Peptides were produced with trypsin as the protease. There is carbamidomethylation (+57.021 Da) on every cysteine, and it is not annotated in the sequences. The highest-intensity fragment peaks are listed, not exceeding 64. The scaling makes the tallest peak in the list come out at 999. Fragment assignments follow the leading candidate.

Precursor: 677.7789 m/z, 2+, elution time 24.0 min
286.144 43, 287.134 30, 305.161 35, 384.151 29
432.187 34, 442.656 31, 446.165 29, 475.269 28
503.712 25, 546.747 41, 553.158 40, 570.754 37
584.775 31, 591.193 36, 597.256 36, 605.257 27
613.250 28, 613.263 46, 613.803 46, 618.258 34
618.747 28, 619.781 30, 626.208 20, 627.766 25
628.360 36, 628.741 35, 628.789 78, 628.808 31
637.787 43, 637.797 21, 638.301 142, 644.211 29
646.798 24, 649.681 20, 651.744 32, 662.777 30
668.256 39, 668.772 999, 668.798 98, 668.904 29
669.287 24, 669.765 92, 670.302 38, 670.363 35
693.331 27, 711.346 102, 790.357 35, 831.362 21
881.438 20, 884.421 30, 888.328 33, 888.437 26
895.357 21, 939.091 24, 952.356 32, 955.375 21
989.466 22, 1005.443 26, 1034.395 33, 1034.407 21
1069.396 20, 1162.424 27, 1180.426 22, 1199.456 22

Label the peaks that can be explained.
[(287.134, "y2-NH3"), (384.151, "b3-NH3"), (597.256, "y4-NH3"), (613.250, "y8^2+"), (626.208, "b4-H2O"), (628.789, "p-H3PO4^2+"), (644.211, "b4"), (668.772, "p-H2O^2+"), (693.331, "y5-H2O"), (711.346, "y5"), (888.328, "b6"), (1069.396, "y7"), (1162.424, "b8-H2O"), (1180.426, "b8")]

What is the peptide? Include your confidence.
ERDY(ph)PFYER
Match confidence: 0.99

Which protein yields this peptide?
RNA-binding protein 15 (RBM15, Q96T37), residues 330 to 338.

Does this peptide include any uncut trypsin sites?
Total missed: 1 (after R2).

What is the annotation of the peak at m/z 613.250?
The ion y8^2+ accounts for m/z 613.250: the last 8 residues (RDYPFYER), charge 2+.

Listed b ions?
b4, b6 and b8.